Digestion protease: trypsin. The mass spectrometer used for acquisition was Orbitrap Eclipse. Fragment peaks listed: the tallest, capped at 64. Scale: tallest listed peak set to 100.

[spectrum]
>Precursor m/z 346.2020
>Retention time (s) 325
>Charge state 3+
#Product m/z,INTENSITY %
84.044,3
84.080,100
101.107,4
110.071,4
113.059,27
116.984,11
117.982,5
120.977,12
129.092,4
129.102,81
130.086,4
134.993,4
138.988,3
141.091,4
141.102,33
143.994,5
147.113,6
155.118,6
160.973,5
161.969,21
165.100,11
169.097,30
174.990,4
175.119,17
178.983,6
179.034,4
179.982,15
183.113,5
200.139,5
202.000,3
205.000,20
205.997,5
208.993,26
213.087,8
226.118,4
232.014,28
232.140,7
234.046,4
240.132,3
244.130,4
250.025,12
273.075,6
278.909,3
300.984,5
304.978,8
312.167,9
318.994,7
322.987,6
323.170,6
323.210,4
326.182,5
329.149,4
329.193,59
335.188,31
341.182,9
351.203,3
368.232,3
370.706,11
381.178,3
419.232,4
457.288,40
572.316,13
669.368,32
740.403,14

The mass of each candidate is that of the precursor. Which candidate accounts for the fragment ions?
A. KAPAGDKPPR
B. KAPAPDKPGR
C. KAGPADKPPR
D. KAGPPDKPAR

The answer is B.

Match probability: 0.99
Peak annotations:
imm. K-NH3: 84.080
y3: 329.193
y4: 457.288
y6: 669.368
y6^2: 335.188
y1: 175.119
y7: 740.403
y5: 572.316
y7^2: 370.706
y3^2: 165.100
y3-NH3: 312.167
int. PDK: 341.182
y2: 232.140
y6-H2O^2: 326.182
b2: 200.139
b2-NH3: 183.113
a1: 101.107
y8^2: 419.232
int. APA: 240.132
b4: 368.232
int. PAPD: 381.178
b4-NH3: 351.203